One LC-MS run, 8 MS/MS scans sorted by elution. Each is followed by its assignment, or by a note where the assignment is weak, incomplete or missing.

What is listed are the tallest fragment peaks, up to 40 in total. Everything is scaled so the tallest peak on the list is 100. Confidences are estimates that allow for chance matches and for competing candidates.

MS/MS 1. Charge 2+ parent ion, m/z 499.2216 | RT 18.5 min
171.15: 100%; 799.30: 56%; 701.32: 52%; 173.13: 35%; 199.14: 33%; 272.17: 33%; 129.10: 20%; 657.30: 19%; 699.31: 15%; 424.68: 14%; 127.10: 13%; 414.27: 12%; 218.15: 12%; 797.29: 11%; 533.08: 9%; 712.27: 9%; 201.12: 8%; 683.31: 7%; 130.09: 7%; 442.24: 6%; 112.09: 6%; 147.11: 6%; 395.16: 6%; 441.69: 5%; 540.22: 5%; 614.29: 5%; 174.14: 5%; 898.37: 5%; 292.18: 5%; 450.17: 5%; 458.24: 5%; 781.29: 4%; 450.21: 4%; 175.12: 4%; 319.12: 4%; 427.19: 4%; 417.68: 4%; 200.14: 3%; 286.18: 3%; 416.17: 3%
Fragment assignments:
mz,ion
171.15,a2
799.30,y7
701.32,y7-H3PO4
199.14,b2
272.17,y2
712.27,y6
442.24,y4-H3PO4
112.09,immonium R-NH3
540.22,y4
614.29,y6-H3PO4
898.37,y8
781.29,y7-H2O
175.12,y1
319.12,y5-H2O^2+
286.18,b3
Putative peptide: VVSGDTS(ph)PR (confidence 85%) / VVSGDT(ph)SPR (confidence 15%)
The site of the modification is ambiguous.

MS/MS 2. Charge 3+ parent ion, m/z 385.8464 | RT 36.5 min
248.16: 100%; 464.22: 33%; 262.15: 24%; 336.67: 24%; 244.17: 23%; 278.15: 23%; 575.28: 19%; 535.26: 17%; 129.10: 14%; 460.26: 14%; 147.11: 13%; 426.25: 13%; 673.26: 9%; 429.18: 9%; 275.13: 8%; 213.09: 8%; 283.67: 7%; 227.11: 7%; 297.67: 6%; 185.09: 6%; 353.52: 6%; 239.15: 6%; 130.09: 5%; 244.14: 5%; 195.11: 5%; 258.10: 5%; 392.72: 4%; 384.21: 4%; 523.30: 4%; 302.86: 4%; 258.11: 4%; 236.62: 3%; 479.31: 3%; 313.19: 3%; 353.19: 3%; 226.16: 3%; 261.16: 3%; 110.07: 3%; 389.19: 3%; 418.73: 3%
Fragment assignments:
mz,ion
464.22,y4
262.15,b5-H3PO4^2+
278.15,y2
535.26,y5
129.10,y1-H2O
147.11,y1
426.25,b4-H3PO4
227.11,b2-NH3
297.67,b6-H3PO4^2+
130.09,y1-NH3
244.14,b2
523.30,b5-H3PO4
258.11,internal AGE
353.19,p-H3PO4^3+
389.19,y3-H2O
Putative peptide: SRLS(ph)PAGEMK (confidence 99%)

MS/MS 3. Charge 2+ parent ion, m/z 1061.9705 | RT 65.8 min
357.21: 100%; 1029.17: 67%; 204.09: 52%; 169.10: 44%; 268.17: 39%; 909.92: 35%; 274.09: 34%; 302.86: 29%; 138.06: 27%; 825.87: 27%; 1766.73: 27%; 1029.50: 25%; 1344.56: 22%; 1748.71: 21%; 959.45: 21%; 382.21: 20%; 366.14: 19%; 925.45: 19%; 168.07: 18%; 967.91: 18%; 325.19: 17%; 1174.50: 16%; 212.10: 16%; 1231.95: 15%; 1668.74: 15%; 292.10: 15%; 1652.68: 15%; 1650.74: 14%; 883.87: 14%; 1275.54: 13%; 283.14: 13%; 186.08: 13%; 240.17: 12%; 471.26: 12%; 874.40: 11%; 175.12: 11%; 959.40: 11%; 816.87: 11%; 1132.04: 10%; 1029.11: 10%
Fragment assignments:
mz,ion
357.21,y4
268.17,internal PAV
1766.73,b18
1344.56,b15-H3PO4
1748.71,b18-H2O
382.21,internal NPAV
967.91,b20^2+
325.19,internal PIN
1174.50,b13
1668.74,b18-H3PO4
1652.68,b17
883.87,b18^2+
1275.54,b14
283.14,internal NPA
471.26,y5
959.40,b10
Putative peptide: EKEAAGGNDSSGATS(ph)PINPAVA (confidence 90%)

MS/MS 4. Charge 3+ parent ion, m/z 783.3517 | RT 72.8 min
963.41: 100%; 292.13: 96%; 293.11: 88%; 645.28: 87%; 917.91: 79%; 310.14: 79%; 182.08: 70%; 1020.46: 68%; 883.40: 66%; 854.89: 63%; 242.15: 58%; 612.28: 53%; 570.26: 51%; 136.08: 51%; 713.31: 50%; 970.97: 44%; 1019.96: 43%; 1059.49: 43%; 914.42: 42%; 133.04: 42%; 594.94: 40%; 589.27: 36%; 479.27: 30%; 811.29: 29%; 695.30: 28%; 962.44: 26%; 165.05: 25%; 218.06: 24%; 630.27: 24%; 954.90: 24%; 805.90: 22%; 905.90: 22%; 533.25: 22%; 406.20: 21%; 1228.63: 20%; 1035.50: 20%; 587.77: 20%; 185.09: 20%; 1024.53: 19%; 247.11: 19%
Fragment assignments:
mz,ion
963.41,b17^2+
292.13,y2-H2O
293.11,y2-NH3
645.28,b11^2+
310.14,y2
182.08,y1
1020.46,b18^2+ isotope
883.40,b16^2+
854.89,b15^2+
242.15,internal LQ
136.08,immonium Y
713.31,b7-H3PO4
970.97,b18-H3PO4^2+
1019.96,b18^2+
1059.49,y9
914.42,b17-H3PO4^2+
133.04,immonium C(cam)
479.27,internal PPQR
811.29,b7
962.44,y8
218.06,internal GC(cam)
630.27,b6
954.90,b17-NH3^2+
805.90,b15-H3PO4^2+
406.20,y3-NH3
185.09,a2
Putative peptide: DPDSSKT(ph)PPQRPPPQGC(cam)LQY (confidence 50%) / DPDS(ph)SKTPPQRPPPQGC(cam)LQY (confidence 20%) / DPDSS(ph)KTPPQRPPPQGC(cam)LQY (confidence 20%)
The site of the modification is ambiguous.

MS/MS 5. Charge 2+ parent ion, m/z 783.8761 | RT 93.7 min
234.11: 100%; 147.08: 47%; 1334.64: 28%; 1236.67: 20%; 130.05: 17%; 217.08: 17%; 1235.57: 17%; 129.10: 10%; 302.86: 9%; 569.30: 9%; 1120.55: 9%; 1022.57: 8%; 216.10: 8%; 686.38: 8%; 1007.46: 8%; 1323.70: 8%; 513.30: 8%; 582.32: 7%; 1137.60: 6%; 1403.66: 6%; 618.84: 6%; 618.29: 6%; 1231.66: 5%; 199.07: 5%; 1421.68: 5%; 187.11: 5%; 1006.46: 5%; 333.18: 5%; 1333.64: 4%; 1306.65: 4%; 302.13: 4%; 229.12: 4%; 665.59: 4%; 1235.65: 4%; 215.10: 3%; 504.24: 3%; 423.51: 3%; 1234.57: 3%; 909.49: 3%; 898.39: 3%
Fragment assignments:
mz,ion
234.11,y2
147.08,y1
130.05,y1-NH3
217.08,y2-NH3
216.10,y2-H2O
513.30,b5
582.32,b6-H3PO4
187.11,internal VS
1006.46,b9
333.18,y3
1333.64,b12
302.13,internal DVS
229.12,internal ID
1235.65,b12-H3PO4
215.10,internal DV
1234.57,b11
Putative peptide: KLGDVS(ph)PTQIDVSQ (confidence 85%)

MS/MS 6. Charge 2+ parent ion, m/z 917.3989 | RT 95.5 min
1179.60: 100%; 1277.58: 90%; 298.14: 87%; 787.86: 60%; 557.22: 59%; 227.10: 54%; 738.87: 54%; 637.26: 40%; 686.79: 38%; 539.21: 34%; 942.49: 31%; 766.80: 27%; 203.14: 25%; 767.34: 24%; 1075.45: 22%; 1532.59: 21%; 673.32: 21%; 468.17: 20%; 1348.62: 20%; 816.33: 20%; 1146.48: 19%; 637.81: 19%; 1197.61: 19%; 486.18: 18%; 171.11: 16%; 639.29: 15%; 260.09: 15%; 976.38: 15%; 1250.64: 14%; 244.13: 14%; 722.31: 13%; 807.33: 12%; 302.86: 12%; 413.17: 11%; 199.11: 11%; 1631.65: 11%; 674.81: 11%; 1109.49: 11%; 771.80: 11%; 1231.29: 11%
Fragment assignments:
mz,ion
1179.60,y11-H3PO4
1277.58,y11
298.14,internal PEA
787.86,y14^2+
557.22,b6
227.10,internal PE
738.87,y14-H3PO4^2+
539.21,b6-H2O
942.49,y8
766.80,b14^2+
203.14,y2
767.34,b15-H3PO4^2+
1532.59,b14
468.17,b5-H2O
1348.62,y12
816.33,b15^2+
486.18,b5
171.11,internal VA
639.29,y11^2+
260.09,b3
1250.64,y12-H3PO4
807.33,b15-H2O^2+
199.11,internal PE-CO
1631.65,b15
674.81,y12^2+
1109.49,y9
Putative peptide: DGSPEAPAS(ph)PEREEVAL (confidence 90%)

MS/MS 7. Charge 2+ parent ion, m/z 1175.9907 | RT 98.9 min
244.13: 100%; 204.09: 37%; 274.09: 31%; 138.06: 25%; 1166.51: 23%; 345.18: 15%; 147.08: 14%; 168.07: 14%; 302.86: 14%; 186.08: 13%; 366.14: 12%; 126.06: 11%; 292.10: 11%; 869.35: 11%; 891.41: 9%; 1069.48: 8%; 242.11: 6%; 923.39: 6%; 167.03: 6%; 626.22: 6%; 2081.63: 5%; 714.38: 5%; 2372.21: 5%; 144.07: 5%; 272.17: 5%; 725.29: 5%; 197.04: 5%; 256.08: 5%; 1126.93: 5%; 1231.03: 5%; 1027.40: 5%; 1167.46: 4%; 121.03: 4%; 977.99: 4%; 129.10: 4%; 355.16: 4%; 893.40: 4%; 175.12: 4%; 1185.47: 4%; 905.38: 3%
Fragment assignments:
mz,ion
244.13,y2
1166.51,y11
345.18,y3
147.08,y1
869.35,y8
242.11,b3-H2O
725.29,y6
1027.40,b10
1185.47,b12
Putative peptide: TASISSS(ph)PSEGTPTVGSYGC(cam)TPQ (confidence 45%) / TASISS(ph)SPSEGTPTVGSYGC(cam)TPQ (confidence 10%) / TASISSSPS(ph)EGTPTVGSYGC(cam)TPQ (confidence 10%) / TAS(ph)ISSSPSEGTPTVGSYGC(cam)TPQ (confidence 10%)
The site of the modification is ambiguous.

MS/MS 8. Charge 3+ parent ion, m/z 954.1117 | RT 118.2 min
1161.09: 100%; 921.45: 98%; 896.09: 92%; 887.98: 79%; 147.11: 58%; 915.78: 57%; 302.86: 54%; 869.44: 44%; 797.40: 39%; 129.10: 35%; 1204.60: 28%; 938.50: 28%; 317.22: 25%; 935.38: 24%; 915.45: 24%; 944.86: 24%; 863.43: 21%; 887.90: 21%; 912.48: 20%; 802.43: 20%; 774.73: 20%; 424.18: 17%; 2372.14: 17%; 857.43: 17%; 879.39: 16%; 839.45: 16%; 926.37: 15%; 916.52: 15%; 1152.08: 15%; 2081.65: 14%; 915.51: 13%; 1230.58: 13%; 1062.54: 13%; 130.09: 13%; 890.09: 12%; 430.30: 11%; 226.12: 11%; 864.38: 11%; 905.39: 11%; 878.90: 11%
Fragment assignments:
mz,ion
1161.09,y21^2+
921.45,p-H3PO4^3+
887.98,y16^2+
147.11,y1
869.44,y24^3+
129.10,y1-H2O
1204.60,y22^2+
938.50,y17^2+
839.45,y15^2+
1152.08,y21-H2O^2+
130.09,y1-NH3
864.38,b16^2+
Putative peptide: SS(ph)PTSPTSC(cam)TPPPRPPVLEEWTSAAK (confidence 60%) / S(ph)SPTSPTSC(cam)TPPPRPPVLEEWTSAAK (confidence 25%)
The site of the modification is ambiguous.

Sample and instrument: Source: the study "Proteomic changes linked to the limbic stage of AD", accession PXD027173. The sample was taken from Homo sapiens. Experimental condition: material: brain tissue, entorhinal cortex; clinical group: Alzheimer's disease (Braak stage III-IV); extract: Fe(III)-IMAC phosphopeptide enrichment. Peptides were generated by digestion with trypsin. Fragmentation: HCD; instrument: Q Exactive HF.